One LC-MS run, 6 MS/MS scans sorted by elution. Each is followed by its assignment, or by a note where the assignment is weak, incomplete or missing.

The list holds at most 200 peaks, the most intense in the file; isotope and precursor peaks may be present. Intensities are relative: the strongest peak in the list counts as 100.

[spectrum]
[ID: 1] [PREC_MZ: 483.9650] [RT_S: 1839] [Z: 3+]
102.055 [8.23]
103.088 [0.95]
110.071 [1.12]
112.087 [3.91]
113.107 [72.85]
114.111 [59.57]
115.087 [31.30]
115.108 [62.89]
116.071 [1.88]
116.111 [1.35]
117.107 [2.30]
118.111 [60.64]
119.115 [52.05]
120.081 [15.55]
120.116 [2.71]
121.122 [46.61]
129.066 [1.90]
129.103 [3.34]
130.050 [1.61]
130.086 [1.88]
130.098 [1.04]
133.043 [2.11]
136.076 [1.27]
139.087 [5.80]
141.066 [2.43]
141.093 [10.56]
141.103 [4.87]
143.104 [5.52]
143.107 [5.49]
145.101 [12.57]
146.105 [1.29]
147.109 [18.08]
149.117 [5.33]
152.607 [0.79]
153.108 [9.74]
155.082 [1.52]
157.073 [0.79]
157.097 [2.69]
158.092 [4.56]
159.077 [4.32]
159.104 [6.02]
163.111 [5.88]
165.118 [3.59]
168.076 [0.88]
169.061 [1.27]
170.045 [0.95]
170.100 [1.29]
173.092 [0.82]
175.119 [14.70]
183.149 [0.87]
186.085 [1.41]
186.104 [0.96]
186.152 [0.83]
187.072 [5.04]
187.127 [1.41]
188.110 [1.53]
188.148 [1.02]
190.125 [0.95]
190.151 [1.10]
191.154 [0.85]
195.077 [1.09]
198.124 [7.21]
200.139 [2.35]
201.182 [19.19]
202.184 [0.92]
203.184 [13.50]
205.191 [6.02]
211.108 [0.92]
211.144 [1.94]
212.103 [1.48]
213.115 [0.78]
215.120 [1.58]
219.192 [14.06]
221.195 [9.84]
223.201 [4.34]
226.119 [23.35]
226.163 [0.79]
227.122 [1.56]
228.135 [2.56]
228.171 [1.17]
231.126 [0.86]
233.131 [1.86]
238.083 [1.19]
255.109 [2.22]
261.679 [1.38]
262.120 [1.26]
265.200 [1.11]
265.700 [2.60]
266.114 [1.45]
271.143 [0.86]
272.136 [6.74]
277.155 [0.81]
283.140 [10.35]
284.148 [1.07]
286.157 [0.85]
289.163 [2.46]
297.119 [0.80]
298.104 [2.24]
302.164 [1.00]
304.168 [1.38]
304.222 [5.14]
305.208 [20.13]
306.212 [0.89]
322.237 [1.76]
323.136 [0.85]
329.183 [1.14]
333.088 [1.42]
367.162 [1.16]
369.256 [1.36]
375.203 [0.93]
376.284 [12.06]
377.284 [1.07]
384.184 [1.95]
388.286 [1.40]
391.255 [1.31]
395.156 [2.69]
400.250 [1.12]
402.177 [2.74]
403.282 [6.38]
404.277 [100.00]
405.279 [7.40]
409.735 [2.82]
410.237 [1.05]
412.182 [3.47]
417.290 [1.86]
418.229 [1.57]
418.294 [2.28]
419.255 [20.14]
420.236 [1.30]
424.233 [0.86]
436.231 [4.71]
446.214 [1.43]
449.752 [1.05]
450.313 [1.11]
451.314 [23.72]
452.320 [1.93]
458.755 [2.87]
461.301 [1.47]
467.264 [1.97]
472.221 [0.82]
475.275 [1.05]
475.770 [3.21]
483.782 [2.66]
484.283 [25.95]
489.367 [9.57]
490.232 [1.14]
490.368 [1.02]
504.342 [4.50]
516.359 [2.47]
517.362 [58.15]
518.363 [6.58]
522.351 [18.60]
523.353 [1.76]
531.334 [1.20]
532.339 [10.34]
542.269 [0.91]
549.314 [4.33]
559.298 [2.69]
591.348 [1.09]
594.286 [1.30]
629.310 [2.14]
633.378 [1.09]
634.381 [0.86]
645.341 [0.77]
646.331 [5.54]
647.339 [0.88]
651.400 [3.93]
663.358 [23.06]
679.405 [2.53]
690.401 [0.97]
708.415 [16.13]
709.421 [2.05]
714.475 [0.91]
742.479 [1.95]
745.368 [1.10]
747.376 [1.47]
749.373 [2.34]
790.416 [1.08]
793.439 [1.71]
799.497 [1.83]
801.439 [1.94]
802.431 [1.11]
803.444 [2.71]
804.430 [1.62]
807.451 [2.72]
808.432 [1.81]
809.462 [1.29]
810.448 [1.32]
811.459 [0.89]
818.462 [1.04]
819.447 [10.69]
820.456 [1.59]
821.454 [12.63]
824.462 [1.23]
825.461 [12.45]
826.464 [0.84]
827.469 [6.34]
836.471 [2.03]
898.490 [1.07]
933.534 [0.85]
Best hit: [iTRAQ8plex]-VLPQGEAK[iTRAQ8plex]
Certainty: 99%
Cleavages seen: 7 of 7
Labelled peaks:
imm. E 102.055
reporter ion 113.107
reporter ion 114.111
reporter ion 115.108
reporter ion 116.111
reporter ion 117.107
reporter ion 118.111
reporter ion 119.115
reporter ion 120.116
reporter ion 121.122
y1++ 226.163
y2++ 261.679
int(PQG) 283.140
tag ion 305.208
tag ion isotope 306.212
a1 376.284
a1 isotope 377.284
b1 404.277
b1 isotope 405.279
y5-H2O++ 409.735
y5-H2O++ isotope 410.237
int(PQGE) 412.182
y1 451.314
y1 isotope 452.320
y6-NH3++ 458.755
y6++ 467.264
a2 489.367
a2 isotope 490.368
y2-H2O 504.342
b2 517.362
b2 isotope 518.363
y2 522.351
y2 isotope 523.353
y3-H2O 633.378
y3-H2O isotope 634.381
y3 651.400
y4-H2O 690.401
y4 708.415
y4 isotope 709.421
a4 714.475
b4 742.479
b5 799.497
y5-H2O 818.462
y5-NH3 819.447
y5-NH3 isotope 820.456
y5 836.471
y6 933.534

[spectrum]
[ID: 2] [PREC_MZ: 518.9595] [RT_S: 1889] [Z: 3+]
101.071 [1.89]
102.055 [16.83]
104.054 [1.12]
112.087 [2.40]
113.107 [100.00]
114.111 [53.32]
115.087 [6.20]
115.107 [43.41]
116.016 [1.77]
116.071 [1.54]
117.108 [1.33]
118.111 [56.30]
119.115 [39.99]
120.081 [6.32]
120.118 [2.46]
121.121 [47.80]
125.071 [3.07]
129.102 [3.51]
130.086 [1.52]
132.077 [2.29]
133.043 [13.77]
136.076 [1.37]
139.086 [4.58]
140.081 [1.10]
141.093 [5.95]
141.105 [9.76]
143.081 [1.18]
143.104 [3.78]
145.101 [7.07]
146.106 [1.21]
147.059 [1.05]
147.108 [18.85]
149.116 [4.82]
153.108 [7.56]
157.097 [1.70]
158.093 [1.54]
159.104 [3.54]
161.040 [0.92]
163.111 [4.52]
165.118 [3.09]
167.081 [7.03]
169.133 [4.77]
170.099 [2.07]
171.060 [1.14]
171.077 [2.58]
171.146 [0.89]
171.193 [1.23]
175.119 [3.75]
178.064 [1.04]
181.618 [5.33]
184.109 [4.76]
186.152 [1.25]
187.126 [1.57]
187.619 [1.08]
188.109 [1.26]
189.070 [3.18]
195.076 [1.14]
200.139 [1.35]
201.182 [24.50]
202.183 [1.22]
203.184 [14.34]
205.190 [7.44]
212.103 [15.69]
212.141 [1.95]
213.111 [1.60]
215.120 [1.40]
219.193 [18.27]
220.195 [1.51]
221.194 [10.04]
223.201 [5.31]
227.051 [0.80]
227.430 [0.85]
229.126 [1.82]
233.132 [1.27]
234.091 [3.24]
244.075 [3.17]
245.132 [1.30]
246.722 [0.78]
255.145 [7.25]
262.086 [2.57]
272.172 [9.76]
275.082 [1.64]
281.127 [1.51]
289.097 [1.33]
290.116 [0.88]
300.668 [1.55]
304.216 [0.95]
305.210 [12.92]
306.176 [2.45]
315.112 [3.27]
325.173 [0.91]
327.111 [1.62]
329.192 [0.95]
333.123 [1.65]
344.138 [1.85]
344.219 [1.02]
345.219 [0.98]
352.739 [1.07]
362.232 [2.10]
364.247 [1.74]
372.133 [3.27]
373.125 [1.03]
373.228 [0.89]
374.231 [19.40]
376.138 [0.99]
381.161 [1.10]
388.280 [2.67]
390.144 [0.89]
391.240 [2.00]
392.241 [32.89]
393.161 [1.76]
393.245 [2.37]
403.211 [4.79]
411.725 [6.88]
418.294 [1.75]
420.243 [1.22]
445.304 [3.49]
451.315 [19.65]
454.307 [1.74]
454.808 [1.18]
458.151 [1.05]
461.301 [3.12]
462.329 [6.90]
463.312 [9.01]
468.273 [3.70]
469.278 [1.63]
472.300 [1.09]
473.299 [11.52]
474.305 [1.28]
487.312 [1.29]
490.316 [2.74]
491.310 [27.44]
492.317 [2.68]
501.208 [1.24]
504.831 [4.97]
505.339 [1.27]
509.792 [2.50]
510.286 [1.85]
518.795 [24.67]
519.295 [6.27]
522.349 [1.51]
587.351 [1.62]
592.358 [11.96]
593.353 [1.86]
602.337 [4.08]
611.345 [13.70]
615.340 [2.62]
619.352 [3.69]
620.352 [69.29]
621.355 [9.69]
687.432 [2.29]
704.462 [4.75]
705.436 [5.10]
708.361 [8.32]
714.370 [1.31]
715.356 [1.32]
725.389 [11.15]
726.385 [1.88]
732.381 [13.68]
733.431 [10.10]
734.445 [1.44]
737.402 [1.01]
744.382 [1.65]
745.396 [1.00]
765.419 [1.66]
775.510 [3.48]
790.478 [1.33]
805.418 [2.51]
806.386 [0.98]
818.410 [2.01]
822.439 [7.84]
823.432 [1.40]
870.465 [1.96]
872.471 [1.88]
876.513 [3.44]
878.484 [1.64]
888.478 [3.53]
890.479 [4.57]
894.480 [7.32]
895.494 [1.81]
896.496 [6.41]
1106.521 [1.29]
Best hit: [iTRAQ8plex]-SVELPNC[Carbamidomethyl]K[iTRAQ8plex]
Certainty: 99%
Cleavages seen: 7 of 7
Labelled peaks:
imm. E 102.055
reporter ion 113.107
reporter ion 114.111
reporter ion 115.107
reporter ion 117.108
reporter ion 118.111
reporter ion 119.115
reporter ion 120.118
reporter ion 121.121
imm. C(cam) 133.043
tag ion 305.210
y2++ 306.176
a1 364.247
int(PNC[Carbamidomethyl]) 372.133
b1 392.241
b1 isotope 393.245
y4-NH3++ 403.211
y4++ 411.725
y1 451.315
a2 463.312
b2-H2O 473.299
b2-H2O isotope 474.305
b2 491.310
b2 isotope 492.317
a3 592.358
b3-H2O 602.337
y2 611.345
b3 620.352
b3 isotope 621.355
a4 705.436
y3-NH3 708.361
y3 725.389
y3 isotope 726.385
b4 733.431
y4-NH3 805.418
y4 822.439

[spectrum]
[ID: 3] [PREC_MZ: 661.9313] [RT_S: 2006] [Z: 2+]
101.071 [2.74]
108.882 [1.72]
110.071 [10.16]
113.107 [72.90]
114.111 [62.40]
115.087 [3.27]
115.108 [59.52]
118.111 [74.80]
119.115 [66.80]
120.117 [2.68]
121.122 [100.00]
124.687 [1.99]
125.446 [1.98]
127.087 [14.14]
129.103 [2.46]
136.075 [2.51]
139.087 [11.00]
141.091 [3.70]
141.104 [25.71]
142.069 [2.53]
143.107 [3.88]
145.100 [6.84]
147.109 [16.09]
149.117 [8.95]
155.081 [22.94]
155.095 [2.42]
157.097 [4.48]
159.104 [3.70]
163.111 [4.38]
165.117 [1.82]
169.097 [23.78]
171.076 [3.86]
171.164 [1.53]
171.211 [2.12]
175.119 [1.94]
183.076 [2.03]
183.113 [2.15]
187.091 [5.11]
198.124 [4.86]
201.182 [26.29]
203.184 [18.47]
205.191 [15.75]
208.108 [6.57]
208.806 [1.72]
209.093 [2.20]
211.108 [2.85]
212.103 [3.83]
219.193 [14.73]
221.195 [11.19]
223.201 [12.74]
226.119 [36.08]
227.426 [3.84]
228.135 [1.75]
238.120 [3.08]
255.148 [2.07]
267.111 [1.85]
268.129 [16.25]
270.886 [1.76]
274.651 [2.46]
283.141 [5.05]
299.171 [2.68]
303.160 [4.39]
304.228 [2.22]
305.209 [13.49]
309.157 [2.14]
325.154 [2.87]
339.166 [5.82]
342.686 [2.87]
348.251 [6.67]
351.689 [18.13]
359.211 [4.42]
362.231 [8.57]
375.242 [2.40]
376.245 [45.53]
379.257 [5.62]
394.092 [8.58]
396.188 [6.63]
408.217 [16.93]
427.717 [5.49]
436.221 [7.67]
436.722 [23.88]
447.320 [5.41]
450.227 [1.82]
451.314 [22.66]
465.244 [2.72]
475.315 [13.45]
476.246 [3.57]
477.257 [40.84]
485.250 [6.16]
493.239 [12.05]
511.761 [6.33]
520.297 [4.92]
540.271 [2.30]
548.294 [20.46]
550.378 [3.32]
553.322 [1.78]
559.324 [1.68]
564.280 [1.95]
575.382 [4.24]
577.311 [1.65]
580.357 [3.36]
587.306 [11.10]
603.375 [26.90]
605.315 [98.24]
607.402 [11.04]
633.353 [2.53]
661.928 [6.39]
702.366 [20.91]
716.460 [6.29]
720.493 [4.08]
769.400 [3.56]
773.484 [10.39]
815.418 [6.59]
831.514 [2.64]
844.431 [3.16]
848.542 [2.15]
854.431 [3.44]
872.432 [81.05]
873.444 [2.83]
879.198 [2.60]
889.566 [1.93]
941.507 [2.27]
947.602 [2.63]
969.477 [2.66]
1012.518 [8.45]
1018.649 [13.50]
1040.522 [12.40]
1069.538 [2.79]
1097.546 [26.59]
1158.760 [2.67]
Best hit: [iTRAQ8plex]-AVQIGVK[iTRAQ8plex]
Certainty: 99%
Cleavages seen: 6 of 6
Labelled peaks:
imm. Q 101.071
reporter ion 113.107
reporter ion 114.111
reporter ion 115.108
reporter ion 118.111
reporter ion 119.115
reporter ion 120.117
reporter ion 121.122
tag ion 305.209
a1 348.251
b1 376.245
a2 447.320
y1 451.314
b2 475.315
y2 550.378
a3 575.382
b3 603.375
y3 607.402
p++ 661.928
b4 716.460
y4 720.493
b5 773.484
y5-NH3 831.514
y5 848.542
y6 947.602

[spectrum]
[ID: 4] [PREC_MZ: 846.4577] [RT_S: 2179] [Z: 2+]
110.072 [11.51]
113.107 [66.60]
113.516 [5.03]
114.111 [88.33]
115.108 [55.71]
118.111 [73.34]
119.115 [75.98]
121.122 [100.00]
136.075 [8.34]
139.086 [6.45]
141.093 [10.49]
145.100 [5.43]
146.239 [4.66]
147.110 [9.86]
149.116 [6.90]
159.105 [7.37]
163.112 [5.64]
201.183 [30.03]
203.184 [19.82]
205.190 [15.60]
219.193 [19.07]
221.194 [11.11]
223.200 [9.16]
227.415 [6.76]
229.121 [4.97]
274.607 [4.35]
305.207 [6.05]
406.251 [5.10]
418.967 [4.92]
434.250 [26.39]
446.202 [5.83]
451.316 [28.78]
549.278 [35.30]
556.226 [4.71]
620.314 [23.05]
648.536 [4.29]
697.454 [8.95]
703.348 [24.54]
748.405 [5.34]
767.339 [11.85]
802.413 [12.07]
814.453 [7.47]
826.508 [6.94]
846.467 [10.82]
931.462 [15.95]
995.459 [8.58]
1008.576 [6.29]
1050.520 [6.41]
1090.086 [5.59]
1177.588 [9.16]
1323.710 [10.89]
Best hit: [iTRAQ8plex]-EDAM[Oxidation]VEFVK[iTRAQ8plex]
Certainty: 99%
Cleavages seen: 5 of 8
Labelled peaks:
reporter ion 113.107
reporter ion 114.111
reporter ion 115.108
reporter ion 118.111
reporter ion 119.115
reporter ion 121.122
b1 434.250
y1 451.316
b2 549.278
b3 620.314
y3 697.454
b4-CH4SO 703.348
p-CH4SO++ 814.453
b6-CH4SO 931.462
b6 995.459

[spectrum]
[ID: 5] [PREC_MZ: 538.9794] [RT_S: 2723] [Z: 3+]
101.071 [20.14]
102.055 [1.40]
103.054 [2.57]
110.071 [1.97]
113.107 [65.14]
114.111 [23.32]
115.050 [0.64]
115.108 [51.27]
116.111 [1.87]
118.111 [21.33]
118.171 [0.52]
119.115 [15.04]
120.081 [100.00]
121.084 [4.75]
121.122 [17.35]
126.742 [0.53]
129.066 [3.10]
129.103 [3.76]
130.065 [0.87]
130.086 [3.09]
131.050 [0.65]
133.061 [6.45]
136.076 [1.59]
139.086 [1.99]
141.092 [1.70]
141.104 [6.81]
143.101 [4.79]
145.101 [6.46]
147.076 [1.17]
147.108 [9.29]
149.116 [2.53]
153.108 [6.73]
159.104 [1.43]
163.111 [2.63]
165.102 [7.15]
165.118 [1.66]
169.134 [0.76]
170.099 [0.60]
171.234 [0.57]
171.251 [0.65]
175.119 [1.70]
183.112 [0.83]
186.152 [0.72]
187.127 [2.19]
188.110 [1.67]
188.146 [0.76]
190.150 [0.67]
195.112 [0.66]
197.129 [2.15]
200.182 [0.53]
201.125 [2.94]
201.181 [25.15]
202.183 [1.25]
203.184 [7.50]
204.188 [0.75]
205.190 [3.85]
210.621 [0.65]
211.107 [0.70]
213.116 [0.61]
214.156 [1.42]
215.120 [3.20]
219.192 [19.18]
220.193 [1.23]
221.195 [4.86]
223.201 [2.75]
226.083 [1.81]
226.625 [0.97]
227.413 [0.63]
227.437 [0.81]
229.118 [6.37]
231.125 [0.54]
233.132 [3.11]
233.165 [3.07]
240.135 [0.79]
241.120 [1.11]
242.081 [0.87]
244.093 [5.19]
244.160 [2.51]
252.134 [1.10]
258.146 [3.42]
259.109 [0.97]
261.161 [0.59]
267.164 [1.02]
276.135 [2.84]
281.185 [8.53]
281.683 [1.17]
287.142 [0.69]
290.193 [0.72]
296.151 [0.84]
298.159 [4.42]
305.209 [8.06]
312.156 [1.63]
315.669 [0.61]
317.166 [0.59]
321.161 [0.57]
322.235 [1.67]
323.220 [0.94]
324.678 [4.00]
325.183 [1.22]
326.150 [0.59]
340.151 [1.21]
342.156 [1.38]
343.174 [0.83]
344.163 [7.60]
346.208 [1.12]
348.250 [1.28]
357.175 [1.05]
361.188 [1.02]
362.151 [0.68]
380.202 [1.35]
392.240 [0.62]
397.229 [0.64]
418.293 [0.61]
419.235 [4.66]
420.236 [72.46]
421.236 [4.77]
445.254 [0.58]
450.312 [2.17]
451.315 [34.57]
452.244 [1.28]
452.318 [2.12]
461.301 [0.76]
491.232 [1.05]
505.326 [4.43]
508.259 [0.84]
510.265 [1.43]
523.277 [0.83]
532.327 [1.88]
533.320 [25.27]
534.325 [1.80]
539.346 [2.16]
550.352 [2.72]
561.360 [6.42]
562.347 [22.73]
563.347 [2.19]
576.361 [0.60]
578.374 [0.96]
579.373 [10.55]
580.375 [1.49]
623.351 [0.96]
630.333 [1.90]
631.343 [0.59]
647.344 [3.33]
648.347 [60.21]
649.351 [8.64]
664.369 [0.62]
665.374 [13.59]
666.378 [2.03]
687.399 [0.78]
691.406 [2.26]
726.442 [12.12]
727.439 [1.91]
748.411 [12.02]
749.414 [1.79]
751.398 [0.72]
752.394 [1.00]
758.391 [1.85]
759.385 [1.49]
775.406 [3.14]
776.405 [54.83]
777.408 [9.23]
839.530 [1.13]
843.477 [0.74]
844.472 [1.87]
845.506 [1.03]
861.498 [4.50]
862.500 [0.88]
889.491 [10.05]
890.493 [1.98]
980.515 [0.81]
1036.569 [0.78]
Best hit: [iTRAQ8plex]-DIDQLFQK[iTRAQ8plex]
Certainty: 99%
Cleavages seen: 7 of 7
Labelled peaks:
imm. Q 101.071
reporter ion 113.107
reporter ion 114.111
reporter ion 115.108
reporter ion 116.111
reporter ion 118.111
reporter ion 119.115
reporter ion 121.122
int(ID) 229.118
int(LF-CO) 233.165
int(DQ) 244.093
int(LF) 261.161
int(FQ) 276.135
y2++ 290.193
tag ion 305.209
int(IDQ) 357.175
a1 392.240
b1 420.236
b1 isotope 421.236
y1 451.315
y1 isotope 452.318
a2 505.326
b2 533.320
b2 isotope 534.325
y2-H2O 561.360
y2-NH3 562.347
y2-NH3 isotope 563.347
y2 579.373
y2 isotope 580.375
b3-H2O 630.333
b3 648.347
b3 isotope 649.351
y3 726.442
y3 isotope 727.439
a4 748.411
a4 isotope 749.414
b4-H2O 758.391
b4 776.405
b4 isotope 777.408
y4 839.530
a5 861.498
a5 isotope 862.500
b5 889.491
b5 isotope 890.493

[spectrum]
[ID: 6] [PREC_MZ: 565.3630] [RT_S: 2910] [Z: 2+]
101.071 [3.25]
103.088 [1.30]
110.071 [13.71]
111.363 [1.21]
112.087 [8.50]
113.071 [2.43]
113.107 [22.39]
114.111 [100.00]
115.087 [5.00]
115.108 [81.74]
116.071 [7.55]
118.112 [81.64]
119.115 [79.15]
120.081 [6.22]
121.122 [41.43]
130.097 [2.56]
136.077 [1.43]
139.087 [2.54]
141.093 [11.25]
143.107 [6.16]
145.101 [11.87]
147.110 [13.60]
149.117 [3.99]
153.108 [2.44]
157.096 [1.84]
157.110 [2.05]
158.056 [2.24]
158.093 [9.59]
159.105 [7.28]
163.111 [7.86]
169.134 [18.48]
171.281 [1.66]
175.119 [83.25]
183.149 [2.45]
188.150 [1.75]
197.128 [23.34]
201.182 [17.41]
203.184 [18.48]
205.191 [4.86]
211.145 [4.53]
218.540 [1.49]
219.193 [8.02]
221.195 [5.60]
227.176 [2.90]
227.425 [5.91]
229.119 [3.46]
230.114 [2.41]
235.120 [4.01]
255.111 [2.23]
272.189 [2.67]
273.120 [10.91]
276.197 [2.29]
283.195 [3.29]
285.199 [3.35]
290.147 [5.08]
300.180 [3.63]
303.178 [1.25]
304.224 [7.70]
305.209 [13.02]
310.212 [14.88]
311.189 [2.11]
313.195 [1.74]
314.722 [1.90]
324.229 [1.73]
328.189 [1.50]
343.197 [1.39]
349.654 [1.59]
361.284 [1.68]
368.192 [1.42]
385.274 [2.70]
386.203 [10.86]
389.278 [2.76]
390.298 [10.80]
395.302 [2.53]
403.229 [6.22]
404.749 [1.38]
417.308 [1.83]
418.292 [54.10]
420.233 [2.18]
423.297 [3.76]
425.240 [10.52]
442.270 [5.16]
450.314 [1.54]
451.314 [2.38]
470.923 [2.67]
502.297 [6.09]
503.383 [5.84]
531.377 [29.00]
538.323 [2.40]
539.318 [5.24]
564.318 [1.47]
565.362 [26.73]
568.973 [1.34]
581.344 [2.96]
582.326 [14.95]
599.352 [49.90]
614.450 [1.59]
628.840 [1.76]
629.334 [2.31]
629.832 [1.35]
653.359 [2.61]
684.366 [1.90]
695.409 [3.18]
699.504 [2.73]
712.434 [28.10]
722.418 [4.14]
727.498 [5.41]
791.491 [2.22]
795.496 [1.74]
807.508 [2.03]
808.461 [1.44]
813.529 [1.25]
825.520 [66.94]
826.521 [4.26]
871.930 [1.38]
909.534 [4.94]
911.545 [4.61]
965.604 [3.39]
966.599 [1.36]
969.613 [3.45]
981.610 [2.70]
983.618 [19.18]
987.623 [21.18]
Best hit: [iTRAQ8plex]-LLPVLDR
Certainty: 65%
Also possible: [iTRAQ8plex]-LIPVLDR (35%)
The sequence fits with Ile and with Leu.
Labelled peaks for the leading candidate:
imm. R-NH3 112.087
reporter ion 113.107
reporter ion 114.111
reporter ion 115.108
reporter ion 118.112
reporter ion 119.115
reporter ion 121.122
y1-H2O 157.110
y1-NH3 158.093
int(PV-CO) 169.134
y1 175.119
int(LP-CO) 183.149
int(PV) 197.128
int(LP) 211.145
int(LD) 229.119
y2-NH3 273.120
y2 290.147
y5++ 300.180
int(LPV) 310.212
int(VLD) 328.189
y3-NH3 386.203
a1 390.298
y3 403.229
b1 418.292
int(LPVL) 423.297
int(PVLD) 425.240
y4 502.297
a2 503.383
b2 531.377
p++ 565.362
y5-H2O 581.344
y5-NH3 582.326
y5 599.352
y6-NH3 695.409
a4 699.504
y6 712.434
b4 727.498

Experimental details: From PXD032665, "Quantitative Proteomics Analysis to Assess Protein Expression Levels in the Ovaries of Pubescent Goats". The sample originates from Capra hircus. Conditions of this sample: strain: Anhui white goat; material: ovary; itraq mix: prepubertal and pubertal ovaries. Cleaved with trypsin. The instrument in this experiment was Q Exactive HF.